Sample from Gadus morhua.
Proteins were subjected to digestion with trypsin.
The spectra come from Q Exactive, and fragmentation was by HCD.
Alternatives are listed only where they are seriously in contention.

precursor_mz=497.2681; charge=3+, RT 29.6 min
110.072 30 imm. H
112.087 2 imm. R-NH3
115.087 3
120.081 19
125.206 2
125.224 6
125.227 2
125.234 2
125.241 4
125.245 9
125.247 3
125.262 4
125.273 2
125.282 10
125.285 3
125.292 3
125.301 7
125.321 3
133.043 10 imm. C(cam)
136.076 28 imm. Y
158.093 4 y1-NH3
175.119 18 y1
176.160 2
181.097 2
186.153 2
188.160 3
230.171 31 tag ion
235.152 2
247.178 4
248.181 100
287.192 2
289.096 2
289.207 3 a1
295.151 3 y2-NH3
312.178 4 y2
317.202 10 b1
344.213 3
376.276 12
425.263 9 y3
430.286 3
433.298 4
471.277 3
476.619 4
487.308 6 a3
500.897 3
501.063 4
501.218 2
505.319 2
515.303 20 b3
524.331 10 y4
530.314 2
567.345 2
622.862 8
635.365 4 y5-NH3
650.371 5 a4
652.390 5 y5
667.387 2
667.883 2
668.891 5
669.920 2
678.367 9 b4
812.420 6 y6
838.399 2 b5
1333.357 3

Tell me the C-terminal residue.
R = arginine.

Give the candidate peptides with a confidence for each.
* [TMT6plex]-SPTYC[Carbamidomethyl]QVIHR (confidence 0.90)

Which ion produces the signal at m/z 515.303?
The ion at m/z 515.303 is b3, corresponding to the first 3 residues (SPT), charge 1+.